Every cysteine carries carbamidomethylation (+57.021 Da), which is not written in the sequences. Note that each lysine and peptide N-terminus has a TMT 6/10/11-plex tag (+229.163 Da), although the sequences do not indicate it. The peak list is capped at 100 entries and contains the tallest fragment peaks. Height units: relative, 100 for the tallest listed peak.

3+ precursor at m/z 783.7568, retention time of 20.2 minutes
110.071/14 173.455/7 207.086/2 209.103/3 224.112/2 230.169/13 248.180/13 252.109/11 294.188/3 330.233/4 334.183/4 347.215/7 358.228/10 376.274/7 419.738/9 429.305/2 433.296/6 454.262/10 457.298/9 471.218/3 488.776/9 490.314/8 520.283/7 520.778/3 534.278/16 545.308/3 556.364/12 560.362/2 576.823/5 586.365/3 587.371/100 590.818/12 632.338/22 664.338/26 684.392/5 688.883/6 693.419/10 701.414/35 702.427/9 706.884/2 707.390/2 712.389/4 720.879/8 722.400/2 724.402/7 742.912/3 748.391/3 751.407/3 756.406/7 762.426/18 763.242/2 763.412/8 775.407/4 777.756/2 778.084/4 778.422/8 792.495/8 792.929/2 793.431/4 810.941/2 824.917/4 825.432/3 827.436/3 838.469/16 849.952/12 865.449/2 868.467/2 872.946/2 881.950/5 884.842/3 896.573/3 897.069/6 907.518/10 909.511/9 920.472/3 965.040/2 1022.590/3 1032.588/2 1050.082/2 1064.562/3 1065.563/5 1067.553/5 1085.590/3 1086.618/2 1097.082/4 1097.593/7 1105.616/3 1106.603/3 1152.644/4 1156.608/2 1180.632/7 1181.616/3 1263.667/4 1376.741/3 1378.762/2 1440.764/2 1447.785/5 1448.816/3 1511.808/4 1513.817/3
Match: QVVHVDCIM[Oxidation]LAHNPGGK
Reliability: 99%
Also possible: none in contention
Monoisotopic mass: 2348.2499 Da; Precursor error: -0.6 ppm; Backbone bonds with an ion: 16 of 16; Precursor neutral mass: 2348.249 Da; Residues whose order the peaks leave open: none
Interpreted peaks: 110.07 imm. H; 209.10 internal-AH; 224.11 internal-HN-CO; 230.17 whole tag; 252.11 internal-HN; 294.19 y4²⁺; 330.23 a1; 347.22 b4²⁺; 358.23 b1; 376.27 y1; 419.74 y6²⁺; 429.31 a2; 433.30 y2; 454.26 b6²⁺; 457.30 b2; 490.31 y3; 534.28 b7²⁺; 556.36 b3; 587.37 y4; 590.82 b8²⁺; 664.34 b9²⁺; 684.39 y5-NH3; 693.42 b4; 701.41 y5; 720.88 b10²⁺; 756.41 b11²⁺; 762.43 prec-CH4SO³⁺; 777.76 prec-H2O³⁺; 778.08 prec-NH3³⁺; 778.42 prec-NH3³⁺ 13C; 792.50 b5; 824.92 b12²⁺; 838.47 y6; 872.95 b13-H2O²⁺; 881.95 b13²⁺; 907.52 b6; 909.51 y7; 1022.59 y8; 1067.55 b7; 1152.64 a8; 1180.63 b8; 1263.67 b9-CH4SO; 1440.76 b10; 1447.79 b11-CH4SO

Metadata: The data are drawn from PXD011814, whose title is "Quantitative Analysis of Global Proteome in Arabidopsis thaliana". Material from Arabidopsis thaliana was analysed. Sample conditions: material: seedling. The protease here was trypsin. The peptide ions were fragmented by HCD; the mass spectrometer was Q Exactive.